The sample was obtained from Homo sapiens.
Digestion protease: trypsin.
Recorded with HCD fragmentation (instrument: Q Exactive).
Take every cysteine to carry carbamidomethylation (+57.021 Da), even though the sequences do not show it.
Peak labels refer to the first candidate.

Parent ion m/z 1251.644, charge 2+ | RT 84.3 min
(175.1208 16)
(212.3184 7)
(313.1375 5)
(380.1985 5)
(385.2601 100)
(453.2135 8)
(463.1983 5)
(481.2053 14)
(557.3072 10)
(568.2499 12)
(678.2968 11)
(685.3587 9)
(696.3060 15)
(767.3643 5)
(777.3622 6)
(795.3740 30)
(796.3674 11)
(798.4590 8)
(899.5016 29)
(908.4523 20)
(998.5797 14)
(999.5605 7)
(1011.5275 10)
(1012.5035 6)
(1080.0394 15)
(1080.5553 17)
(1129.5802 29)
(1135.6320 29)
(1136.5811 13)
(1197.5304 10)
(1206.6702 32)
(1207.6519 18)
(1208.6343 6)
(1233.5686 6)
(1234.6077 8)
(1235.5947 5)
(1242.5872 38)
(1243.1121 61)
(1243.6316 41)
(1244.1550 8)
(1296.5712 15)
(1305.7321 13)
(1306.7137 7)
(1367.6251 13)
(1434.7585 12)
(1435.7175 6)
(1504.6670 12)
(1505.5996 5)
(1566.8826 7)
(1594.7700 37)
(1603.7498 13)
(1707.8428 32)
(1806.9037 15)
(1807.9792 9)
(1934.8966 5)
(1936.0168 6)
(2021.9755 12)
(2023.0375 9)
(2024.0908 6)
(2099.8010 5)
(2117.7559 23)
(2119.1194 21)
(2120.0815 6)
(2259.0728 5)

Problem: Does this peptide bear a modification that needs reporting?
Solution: No modifications to list.

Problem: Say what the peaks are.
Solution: 175.1208 [y_1], 385.2601 [y_3], 453.2135 [a_4], 463.1983 [b_4-H2O], 481.2053 [b_4], 557.3072 [y_5], 678.2968 [b_6-H2O], 685.3587 [y_6], 696.3060 [b_6], 777.3622 [b_7-H2O], 795.3740 [b_7], 798.4590 [y_7], 899.5016 [y_8], 908.4523 [b_8], 998.5797 [y_9], 1011.5275 [y_18 2+], 1080.0394 [y_19 2+], 1129.5802 [y_20 2+], 1135.6320 [y_10], 1197.5304 [b_10], 1206.6702 [y_11], 1243.1121 [p-NH3 2+], 1296.5712 [b_11], 1305.7321 [y_12], 1367.6251 [b_12], 1434.7585 [y_13], 1504.6670 [b_13], 1594.7700 [y_14], 1603.7498 [b_14]

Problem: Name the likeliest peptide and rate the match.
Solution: EDVHSQVICEVAHVTLQGDPLR
Match confidence: 99%

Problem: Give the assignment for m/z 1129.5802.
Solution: m/z 1129.5802 corresponds to y_20 2+, i.e. the last 20 residues (VHSQVICEVAHVTLQGDPLR), charge 2+.

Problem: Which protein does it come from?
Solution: Tyrosine-protein phosphatase non-receptor type substrate 1 (SIRPA, P78324), residues 220 to 241 (other genes whose proteins hold it: 1).